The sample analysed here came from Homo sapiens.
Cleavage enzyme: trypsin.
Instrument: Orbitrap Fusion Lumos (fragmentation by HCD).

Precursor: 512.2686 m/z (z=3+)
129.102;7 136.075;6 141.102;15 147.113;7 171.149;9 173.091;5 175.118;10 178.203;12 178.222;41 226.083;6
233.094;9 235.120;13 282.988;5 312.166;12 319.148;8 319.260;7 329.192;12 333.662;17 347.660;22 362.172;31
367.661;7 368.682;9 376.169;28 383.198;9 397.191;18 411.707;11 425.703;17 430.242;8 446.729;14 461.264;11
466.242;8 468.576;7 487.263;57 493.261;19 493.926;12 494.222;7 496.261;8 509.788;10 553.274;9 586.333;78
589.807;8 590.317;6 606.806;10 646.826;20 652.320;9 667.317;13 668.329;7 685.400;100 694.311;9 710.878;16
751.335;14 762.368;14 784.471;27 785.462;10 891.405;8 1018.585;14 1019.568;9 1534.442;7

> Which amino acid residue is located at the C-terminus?
Arginine (R).

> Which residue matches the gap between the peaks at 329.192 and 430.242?
With a residue mass of 101.048, threonine (T) matches the gap of 101.050.

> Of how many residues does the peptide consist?
It contains 13 residues.

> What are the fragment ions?
175.118 = y1, 329.192 = y3, 430.242 = y4, 487.263 = y5, 586.333 = y6, 685.400 = y7, 784.471 = y8, 461.264 = y9^2, 1018.585 = y10, 509.788 = y10^2, 589.807 = y11^2, 646.826 = y12^2, 751.335 = b5, 376.169 = b5^2, 425.703 = b6^2, 553.274 = b9^2, 652.320 = b11^2, 312.166 = y3-17, 367.661 = b5-17^2, 235.120 = int PH

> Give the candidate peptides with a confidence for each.
1. K[GG]NC[Carbamidomethyl]PHVVVGTPGR [0.99]

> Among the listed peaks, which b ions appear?
b5, b6, b9 and b11.